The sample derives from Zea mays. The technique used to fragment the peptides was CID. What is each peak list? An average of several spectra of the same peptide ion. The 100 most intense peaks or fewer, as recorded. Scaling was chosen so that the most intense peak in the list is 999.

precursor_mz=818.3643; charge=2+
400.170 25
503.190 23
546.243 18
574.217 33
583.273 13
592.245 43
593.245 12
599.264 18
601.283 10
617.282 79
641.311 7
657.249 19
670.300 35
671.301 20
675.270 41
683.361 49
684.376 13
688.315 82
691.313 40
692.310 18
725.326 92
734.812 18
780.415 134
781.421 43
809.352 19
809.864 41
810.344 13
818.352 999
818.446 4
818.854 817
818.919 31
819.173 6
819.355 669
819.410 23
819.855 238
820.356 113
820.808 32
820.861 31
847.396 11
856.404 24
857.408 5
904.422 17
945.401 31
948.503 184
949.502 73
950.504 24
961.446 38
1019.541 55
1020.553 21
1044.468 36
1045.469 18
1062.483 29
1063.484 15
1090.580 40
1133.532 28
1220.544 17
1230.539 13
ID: PASC[Carbamidomethyl]SATGGGVVGEC[Carbamidomethyl]AR
Match probability: 0.99
Competing matches: none close
Modifications: carbamidomethylation on C4 and carbamidomethylation on C15 | Monoisotopic mass: 1634.7141 Da | Intensity explained: 73% | Cleavages seen: 9 of 16
Assigned peaks:
m/z 592.245: y5
m/z 691.313: y6
m/z 847.396: y8
m/z 904.422: y9
m/z 961.446: y10
m/z 1062.483: y11
m/z 1133.532: y12
m/z 1220.544: y13
m/z 503.190: b5
m/z 574.217: b6
m/z 675.270: b7
m/z 945.401: b11
m/z 1044.468: b12
m/z 1230.539: b14
m/z 725.326: y15-H2O^2
m/z 657.249: b7-H2O
m/z 809.352: precursor-H2O^2
m/z 809.864: precursor-NH3^2
m/z 818.352: precursor^2
m/z 593.245: y5 isotope
m/z 692.310: y6 isotope
m/z 818.854: precursor^2 isotope
m/z 819.355: precursor^2 2nd isotope
m/z 819.855: precursor^2 3rd isotope
m/z 1045.469: b12 isotope
m/z 1063.484: y11 isotope